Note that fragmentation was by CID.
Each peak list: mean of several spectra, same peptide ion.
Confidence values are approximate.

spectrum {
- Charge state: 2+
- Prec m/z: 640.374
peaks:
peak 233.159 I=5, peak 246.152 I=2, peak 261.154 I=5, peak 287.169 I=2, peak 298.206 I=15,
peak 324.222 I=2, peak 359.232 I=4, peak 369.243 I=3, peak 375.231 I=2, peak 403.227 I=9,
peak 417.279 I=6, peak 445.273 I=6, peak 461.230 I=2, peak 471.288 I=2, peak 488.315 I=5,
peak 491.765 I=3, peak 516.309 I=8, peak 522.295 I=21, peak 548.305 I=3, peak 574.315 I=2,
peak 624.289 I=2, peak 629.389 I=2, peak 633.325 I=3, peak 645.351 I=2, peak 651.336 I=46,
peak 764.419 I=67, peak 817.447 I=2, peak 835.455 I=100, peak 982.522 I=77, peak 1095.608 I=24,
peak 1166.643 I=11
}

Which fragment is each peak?
246.152 (y2+ +AR) | 359.232 (y3+ +L) | 522.295 (y4+ +Y) | 651.336 (y5+ +E) | 764.419 (y6+ +L) | 835.455 (y7+ +A) | 982.522 (y8+ +F) | 491.765 (y8++) | 1095.608 (y9+ +L) | 548.305 (y9++) | 1166.643 (y10+ +A) | 298.206 (b3+ +LAL) | 445.273 (b4+ +F) | 516.309 (b5+ +A) | 629.389 (b6+ +L) | 633.325 (y5-H2O+) | 817.447 (y7-H2O+) | 417.279 (a4+) | 488.315 (a5+) | 233.159 (LF-CO internal) | 261.154 (LF internal) | 403.227 (ALFA internal) | 461.230 (FALE internal)

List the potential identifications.
LALFALEYLAR (firm)